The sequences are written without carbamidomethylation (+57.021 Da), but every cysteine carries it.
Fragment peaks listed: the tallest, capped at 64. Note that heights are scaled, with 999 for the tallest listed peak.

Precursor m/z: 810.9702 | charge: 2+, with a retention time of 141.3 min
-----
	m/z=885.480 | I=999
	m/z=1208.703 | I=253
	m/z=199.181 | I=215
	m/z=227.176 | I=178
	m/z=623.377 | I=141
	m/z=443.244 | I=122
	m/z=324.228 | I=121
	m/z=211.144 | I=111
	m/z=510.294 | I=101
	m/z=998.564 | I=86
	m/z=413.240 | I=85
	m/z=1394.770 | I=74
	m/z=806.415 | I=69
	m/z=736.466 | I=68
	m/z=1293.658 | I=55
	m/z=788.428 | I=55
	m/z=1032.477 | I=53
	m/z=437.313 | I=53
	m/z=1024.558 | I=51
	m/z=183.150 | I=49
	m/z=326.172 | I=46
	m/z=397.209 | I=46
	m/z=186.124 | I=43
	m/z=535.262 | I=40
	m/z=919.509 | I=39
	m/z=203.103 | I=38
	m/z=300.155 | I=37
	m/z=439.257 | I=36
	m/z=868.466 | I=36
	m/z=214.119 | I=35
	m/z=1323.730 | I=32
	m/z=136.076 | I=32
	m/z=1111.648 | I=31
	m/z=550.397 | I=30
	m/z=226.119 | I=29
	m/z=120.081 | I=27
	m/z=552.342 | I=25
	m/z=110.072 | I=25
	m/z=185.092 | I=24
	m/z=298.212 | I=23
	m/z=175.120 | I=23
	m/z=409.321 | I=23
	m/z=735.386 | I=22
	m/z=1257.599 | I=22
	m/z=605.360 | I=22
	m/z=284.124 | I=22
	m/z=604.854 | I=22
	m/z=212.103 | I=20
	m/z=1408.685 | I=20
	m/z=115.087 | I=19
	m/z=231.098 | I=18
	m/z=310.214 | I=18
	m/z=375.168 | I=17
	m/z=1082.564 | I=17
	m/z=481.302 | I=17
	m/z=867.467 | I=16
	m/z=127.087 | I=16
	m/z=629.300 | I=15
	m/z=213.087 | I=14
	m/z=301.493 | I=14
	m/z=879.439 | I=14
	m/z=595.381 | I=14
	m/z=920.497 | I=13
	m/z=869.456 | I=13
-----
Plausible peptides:
  IIADPLLPPQSSTLR 0.99
Mods: none
Molecular formula: C73H125N19O22
Calculated monoisotopic mass: 1619.9247 Da
Precursor error: +0.7 ppm
Matched intensity: 77%
Bond coverage: 8 of 14
Source protein: Transcription termination factor 3, mitochondrial (MTERF3, Q5ZJC8)
Protein's organism: Gallus gallus
Measured neutral mass: 1619.926 Da
Stretches of unproven order: P9-L14
Peak assignments: 175.120 y(1); 788.428 y(7); 885.480 y(8); 443.244 y(8)++; 998.564 y(9); 1111.648 y(10); 1208.703 y(11); 604.854 y(11)++; 1323.730 y(12); 1394.770 y(13); 227.176 b(2); 298.212 b(3); 413.240 b(4); 510.294 b(5); 623.377 b(6); 736.466 b(7); 867.467 y(8)-H2O; 199.181 a(2); 595.381 a(6); 183.150 internal PL-CO; 185.092 internal DP-CO; 211.144 internal PL; 213.087 internal DP; 226.119 internal PQ; 284.124 internal ADP; 300.155 internal IAD; 324.228 internal PLL; 326.172 internal DPL; 397.209 internal IADP; 439.257 internal DPLL; 605.360 y(11)++ isotope

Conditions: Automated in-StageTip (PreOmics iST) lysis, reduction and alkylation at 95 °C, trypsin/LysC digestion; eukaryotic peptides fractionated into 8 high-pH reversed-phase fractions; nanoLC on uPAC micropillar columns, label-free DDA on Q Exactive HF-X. Sample details: organism: Gallus gallus; fraction: high-pH fraction 7. Proteins were digested with trypsin. Fragmentation | HCD.